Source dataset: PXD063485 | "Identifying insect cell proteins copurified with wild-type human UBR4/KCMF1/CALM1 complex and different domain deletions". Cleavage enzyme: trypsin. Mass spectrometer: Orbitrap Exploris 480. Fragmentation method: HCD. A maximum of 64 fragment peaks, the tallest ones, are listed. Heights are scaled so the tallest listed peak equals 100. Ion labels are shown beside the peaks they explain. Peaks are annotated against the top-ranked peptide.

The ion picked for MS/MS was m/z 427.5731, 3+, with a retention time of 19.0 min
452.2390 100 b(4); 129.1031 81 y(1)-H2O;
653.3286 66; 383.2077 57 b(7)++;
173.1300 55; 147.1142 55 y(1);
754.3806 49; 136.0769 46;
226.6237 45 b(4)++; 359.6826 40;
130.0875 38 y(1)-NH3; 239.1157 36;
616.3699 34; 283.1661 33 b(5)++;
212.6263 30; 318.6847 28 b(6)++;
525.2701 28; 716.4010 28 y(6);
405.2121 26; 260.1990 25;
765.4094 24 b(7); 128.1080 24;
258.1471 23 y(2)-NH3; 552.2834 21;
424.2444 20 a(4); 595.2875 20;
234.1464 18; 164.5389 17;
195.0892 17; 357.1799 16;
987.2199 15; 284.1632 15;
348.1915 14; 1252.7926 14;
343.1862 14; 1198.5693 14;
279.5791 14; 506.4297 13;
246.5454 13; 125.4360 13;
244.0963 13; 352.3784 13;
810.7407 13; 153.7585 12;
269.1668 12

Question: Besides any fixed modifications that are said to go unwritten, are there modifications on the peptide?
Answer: No reportable modification.

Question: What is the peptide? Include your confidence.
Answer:
#1 RSAHLAELQQK (confidence 0.98)